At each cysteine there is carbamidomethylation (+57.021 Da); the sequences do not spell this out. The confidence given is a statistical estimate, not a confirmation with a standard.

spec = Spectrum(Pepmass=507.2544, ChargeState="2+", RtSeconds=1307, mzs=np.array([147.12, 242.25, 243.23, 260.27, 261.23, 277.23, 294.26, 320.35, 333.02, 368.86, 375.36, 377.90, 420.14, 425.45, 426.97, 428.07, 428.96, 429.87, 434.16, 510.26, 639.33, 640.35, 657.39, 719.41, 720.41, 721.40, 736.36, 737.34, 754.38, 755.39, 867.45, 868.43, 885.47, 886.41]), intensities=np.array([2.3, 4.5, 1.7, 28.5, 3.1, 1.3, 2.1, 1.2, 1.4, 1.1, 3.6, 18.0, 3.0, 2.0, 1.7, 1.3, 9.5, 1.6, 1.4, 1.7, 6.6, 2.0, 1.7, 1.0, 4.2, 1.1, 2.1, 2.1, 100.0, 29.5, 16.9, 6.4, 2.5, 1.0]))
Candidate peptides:
#1 HRSEEDLK 0.99
Modified residues: none
Chemical formula: C41H68N14O16
Calculated mass: 1012.4938 Da
Mass error: +0.5 ppm
Explained intensity: 87%
Bonds covered: 5 of 7
Source protein: Polyketide cyclase (B9G79_01235, A0A1Z3N480)
Protein positions: 128-135
Organism: Bdellovibrio bacteriovorus
Precursor neutral mass: 1012.494 Da
Residues whose order the peaks leave open: H1-R2, S3-E4
Fragment ions: 147.12 y1; 242.25 y2-H2O; 260.27 y2; 277.23 b2-NH3; 294.26 b2; 375.36 y3; 377.90 b6^2+; 510.26 b4; 639.33 b5; 640.35 b5 13C; 720.41 y6; 721.40 y6 13C; 736.36 b6-H2O; 737.34 b6-NH3; 754.38 b6; 755.39 b6 13C; 867.45 b7; 868.43 b7 13C

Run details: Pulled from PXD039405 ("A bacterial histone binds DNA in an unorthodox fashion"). Proteins were subjected to digestion with trypsin. The fragments were produced by CID. Fragment m/z values are accurate only to about 0.5.